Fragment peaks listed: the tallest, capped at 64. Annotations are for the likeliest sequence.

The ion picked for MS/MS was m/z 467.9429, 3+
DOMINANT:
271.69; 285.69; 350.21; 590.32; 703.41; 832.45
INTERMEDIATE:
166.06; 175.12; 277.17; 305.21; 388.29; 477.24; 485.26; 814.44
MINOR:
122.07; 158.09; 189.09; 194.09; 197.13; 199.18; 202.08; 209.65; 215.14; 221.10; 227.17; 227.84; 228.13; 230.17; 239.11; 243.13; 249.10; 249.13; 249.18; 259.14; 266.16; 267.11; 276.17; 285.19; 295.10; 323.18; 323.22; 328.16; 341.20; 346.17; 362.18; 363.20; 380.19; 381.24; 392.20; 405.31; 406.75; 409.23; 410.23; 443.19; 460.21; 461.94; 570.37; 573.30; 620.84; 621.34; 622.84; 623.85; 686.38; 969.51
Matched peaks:
- 158.09: y1-NH3
- 175.12: y1
- 189.09: internal ST
- 199.18: internal LL-CO
- 202.08: internal NS
- 215.14: internal EL-CO
- 227.17: internal LL
- 228.13: internal LN
- 239.11: internal HE-CO
- 243.13: internal EL
- 249.10: internal HE-H2O
- 259.14: y2-NH3
- 267.11: internal HE
- 276.17: y2
- 277.17: b2-NH3(2+)
- 285.69: b2(2+)
- 305.21: tag ion
- 341.20: b3-H2O(2+)
- 346.17: y3-NH3
- 350.21: b3(2+)
- 362.18: internal HEL-H2O
- 363.20: y3
- 380.19: internal HEL
- 405.31: a1
- 406.75: b4(2+)
- 460.21: y4-NH3
- 461.94: precursor-H2O(3+)
- 477.24: y4
- 485.26: y8(2+)
- 570.37: b2
- 573.30: y5-NH3
- 590.32: y5
- 686.38: y6-NH3
- 703.41: y6
- 814.44: y7-H2O
- 832.45: y7
- 969.51: y8
Possible identities:
  (tmtpro)-KHELLNSTR: very likely
Modified residues: a TMTpro tag on the N-terminus
Explained intensity: 76%
Cleavages seen: 8 of 8
Source protein: General transcription factor II-I (GTF2I, P78347)
Protein positions: 435-443
Neutral mass: 1400.807 Da
Order taken from the database: none

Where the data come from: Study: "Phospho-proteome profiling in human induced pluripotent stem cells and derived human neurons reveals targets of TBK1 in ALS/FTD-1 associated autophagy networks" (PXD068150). Organism of origin: Homo sapiens. Sample details: method: TMTpro 18-plex, Orbitrap HCD MS2. The proteins underwent trypsin digestion. Fragmentation mode: HCD.